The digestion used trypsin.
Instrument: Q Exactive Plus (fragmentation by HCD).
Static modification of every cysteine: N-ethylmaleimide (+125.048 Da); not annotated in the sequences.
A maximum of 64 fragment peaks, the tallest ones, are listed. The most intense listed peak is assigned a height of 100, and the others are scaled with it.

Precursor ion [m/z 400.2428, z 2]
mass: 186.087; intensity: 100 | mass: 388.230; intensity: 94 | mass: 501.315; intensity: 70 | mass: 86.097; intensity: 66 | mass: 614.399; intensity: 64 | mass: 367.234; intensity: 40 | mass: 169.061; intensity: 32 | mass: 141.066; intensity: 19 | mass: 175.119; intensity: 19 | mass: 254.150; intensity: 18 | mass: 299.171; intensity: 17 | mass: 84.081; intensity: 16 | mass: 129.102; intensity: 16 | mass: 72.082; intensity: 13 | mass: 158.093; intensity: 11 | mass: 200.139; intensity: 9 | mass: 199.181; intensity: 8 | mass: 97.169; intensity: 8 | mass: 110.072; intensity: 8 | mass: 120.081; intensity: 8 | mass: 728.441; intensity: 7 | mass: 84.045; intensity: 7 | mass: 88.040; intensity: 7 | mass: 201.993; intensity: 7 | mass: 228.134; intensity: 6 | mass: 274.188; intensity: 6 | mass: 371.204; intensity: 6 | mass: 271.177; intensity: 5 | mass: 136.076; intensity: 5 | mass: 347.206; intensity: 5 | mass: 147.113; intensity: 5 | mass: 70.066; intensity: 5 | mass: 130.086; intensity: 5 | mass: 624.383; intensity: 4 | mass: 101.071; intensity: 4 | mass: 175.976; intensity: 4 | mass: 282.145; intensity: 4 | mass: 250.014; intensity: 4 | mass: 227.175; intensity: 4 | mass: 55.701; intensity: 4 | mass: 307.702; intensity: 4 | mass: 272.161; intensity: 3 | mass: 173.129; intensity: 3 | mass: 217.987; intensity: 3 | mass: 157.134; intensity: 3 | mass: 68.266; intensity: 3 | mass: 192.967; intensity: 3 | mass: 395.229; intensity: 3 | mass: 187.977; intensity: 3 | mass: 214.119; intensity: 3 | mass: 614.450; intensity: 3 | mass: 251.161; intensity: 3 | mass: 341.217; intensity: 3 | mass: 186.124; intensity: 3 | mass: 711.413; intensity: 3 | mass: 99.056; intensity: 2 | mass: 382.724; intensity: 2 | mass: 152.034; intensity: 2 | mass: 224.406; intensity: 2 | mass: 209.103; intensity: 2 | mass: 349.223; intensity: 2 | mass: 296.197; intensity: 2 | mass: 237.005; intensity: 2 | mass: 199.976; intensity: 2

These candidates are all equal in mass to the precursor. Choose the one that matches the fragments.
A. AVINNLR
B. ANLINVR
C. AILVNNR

(B)
The matched b and y ions number 2 for A, 10 for B and 2 for C.

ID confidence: almost certain
Peak annotations: y1+ = 175.119; y2+ = 274.188; y3+ = 388.230; y4+ = 501.315; y4++ = 251.161; y5+ = 614.399; y5++ = 307.702; y6+ = 728.441; b2+ = 186.087; b3+ = 299.171; y3-NH3+ = 371.204; y6-NH3+ = 711.413; b2-NH3+ = 169.061; b3-NH3+ = 282.145; b4-NH3+ = 395.229; a2+ = 158.093; a3+ = 271.177; int(NV-CO) = 186.124; int(LI-CO) = 199.181; int(NL-CO) = 200.139; int(NV) = 214.119; int(LI) = 227.175; int(NL) = 228.134; int(NLI) = 341.217; V immonium = 72.082; L/I immonium = 86.097